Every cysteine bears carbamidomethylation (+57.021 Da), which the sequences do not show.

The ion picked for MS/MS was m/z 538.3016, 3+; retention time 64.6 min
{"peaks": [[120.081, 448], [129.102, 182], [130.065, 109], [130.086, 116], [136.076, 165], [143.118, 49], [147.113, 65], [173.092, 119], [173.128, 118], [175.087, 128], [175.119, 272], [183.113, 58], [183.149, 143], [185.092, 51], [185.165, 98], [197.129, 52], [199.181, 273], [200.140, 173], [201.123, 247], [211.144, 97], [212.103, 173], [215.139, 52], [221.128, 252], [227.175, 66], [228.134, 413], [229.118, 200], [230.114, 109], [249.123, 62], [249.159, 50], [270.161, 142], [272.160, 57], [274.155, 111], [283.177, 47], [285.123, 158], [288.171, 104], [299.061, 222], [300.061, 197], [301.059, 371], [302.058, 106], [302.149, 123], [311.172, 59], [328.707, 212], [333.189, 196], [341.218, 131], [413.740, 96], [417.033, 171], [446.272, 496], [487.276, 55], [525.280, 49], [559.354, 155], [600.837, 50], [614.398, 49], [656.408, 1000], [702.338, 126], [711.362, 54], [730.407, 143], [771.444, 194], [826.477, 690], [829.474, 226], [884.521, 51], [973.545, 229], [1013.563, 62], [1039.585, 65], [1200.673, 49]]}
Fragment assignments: 175.119 y1 +R | 333.189 y3 +AS | 446.272 y4 +L | 559.354 y5 +L | 656.408 y6 +P | 328.707 y6++ | 771.444 y7 +D | 884.521 y8 +I | 1013.563 y9 +E | 230.114 b3 +GAT | 212.103 b3-H2O | 311.172 b4-H2O | 711.362 b8-H2O | 272.160 int. ATV
Candidate: GATVTAVEIDPLLASR, 0.99
Mods: none; Theoretical neutral mass: 1611.8832 Da; Mass error: -0.1 ppm; Explained intensity: 29%; Backbone bonds with an ion: 9 of 15; Protein match: Ribosomal RNA small subunit methyltransferase A (ksgA, P9WH07); Residues: 78-93; Organism: Mycobacterium tuberculosis; Observed mass: 1611.883 Da; Order not fixed by the main ion series: G1-T3, V4-V7, A14-S15

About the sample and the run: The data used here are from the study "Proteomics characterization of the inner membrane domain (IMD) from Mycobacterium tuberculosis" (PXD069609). Biological source: Mycobacterium tuberculosis TBR27. Experimental condition: material: inner membrane domain fraction; medium: Middlebrook 7H9 with OADC. Digestion protease: trypsin. Data were collected on Q Exactive.